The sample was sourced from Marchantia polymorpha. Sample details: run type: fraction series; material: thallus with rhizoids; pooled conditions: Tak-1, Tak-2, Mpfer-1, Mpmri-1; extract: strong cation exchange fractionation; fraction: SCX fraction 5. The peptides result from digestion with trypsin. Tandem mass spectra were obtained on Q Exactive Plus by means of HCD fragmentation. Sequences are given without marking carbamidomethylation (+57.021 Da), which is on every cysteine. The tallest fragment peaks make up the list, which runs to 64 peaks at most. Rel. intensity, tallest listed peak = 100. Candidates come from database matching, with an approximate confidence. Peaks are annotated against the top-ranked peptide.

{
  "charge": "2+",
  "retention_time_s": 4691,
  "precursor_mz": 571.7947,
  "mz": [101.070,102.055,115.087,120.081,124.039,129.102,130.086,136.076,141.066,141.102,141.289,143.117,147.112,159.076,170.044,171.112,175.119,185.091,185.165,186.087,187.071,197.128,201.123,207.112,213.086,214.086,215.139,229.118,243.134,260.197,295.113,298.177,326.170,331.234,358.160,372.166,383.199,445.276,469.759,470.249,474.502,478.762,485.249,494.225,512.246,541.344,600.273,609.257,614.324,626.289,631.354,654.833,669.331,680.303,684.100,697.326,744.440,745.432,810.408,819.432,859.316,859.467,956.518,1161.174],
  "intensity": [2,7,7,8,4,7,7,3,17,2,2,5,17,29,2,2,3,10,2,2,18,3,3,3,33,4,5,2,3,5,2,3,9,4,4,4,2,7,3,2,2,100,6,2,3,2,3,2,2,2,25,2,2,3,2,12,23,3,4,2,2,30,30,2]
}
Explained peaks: 102.055 imm(E); 129.102 y1-H2O; 130.086 y1-NH3; 147.112 y1; 159.076 a2; 185.091 internal-PD-CO; 186.087 internal-NA; 187.071 b2; 201.123 internal-DI-CO; 213.086 internal-PD; 229.118 internal-DI; 260.197 y2; 326.170 internal-PDI; 331.234 y3; 372.166 internal-WNA; 445.276 y4; 469.759 y8-H2O++; 470.249 y8-NH3++; 478.762 y8++; 485.249 internal-IWNA; 494.225 b5-H2O; 512.246 internal-PDIW; 614.324 y5-NH3; 626.289 internal-PDIWN; 631.354 y5; 680.303 b6-H2O; 697.326 internal-PDIWNA; 744.440 y6; 859.467 y7; 956.518 y8
First choice: GEPDIWNAIK
Est. probability: 99%
Formula: C52H79N13O16 | Calculated mass: 1141.5768 Da | Precursor error: -1.7 ppm | Bonds covered: 8 of 9 | Observed mass: 1141.575 Da